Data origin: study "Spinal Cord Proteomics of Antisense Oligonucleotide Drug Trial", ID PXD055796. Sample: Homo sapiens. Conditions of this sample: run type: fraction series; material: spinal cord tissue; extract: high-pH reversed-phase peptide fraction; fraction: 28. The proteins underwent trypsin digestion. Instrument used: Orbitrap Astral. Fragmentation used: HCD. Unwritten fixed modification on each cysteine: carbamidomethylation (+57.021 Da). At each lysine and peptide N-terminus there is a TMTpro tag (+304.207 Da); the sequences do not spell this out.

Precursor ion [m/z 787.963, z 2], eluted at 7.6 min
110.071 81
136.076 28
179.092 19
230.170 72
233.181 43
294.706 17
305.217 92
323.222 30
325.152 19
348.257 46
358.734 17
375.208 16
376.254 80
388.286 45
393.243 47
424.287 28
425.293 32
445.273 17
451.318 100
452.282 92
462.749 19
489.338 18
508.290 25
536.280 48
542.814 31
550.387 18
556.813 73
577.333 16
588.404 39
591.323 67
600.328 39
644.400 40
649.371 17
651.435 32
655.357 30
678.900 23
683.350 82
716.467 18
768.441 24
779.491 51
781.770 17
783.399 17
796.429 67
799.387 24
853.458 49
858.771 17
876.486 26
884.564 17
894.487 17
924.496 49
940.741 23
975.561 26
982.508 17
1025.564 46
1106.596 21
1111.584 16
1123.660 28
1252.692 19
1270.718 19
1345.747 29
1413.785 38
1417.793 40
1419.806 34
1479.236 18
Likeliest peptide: ACFLGATVK
Confidence in the match: very high
Next best: none close
Modified residues: only the fixed ones
Chemical formula: C59[13C]14H121N13[15N]4O18S
Cleavages seen: 8 of 8
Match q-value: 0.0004
Order not shown by the fragments: none
Peaks accounted for:
348.257 → a1
376.254 → b1
451.318 → y1
508.290 → a2
536.280 → b2
550.387 → y2
651.435 → y3
655.357 → a3
683.350 → b3
768.441 → a4
779.491 → y5
796.429 → b4
853.458 → b5
924.496 → b6
1106.596 → b8-H2O